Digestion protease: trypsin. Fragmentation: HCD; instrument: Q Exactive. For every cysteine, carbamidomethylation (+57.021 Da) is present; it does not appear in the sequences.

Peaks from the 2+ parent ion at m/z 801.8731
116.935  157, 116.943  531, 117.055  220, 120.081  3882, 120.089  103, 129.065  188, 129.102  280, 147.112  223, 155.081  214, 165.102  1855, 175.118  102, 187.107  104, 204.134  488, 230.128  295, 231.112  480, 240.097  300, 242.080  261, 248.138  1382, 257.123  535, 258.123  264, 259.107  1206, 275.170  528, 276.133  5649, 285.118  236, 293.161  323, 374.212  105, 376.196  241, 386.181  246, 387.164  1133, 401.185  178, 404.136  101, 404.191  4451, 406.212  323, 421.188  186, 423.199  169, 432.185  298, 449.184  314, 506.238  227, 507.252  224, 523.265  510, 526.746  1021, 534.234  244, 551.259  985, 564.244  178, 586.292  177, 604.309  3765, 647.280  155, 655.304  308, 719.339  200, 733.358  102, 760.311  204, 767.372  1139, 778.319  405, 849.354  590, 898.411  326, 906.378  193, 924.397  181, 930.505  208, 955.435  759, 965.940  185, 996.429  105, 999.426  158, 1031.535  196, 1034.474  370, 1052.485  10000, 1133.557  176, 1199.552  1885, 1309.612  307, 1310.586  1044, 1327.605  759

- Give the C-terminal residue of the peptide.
  K = lysine.

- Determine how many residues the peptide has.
  The peptide has 14 residues.

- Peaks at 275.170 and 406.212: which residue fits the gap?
  The two peaks differ by 131.042; this matches methionine (M), residue mass 131.040.

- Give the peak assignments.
  120.08 imm(F); 129.07 AG internal; 129.10 y(1)-H2O; 147.11 y(1); 155.08 PG internal; 187.11 y(2)-NH3; 204.13 y(2); 248.14 a(2); 257.12 QQ internal; 258.12 b(2)-H2O; 259.11 b(2)-NH3; 275.17 y(3); 276.13 b(2); 376.20 a(3); 386.18 b(3)-H2O; 387.16 b(3)-NH3; 401.19 PTMA internal; 404.19 b(3); 406.21 y(4); 449.18 PGMY internal; 507.25 y(5); 523.27 a(4); 526.75 y(10)++; 534.23 b(4)-NH3; 551.26 b(4); 604.31 y(6); 647.28 PGMYPT internal; 655.30 y(12)-H2O++; 719.34 y(13)-H2O++; 767.37 y(7); 898.41 y(8); 955.44 y(9); 999.43 b(8); 1034.47 y(10)-H2O; 1052.49 y(10); 1199.55 y(11); 1327.61 y(12)

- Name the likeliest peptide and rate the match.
  - FQQFPGMYPTMAGK 99%

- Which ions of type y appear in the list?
  y1, y2, y3, y4, y5, y6, y7, y8, y9, y10, y11 and y12.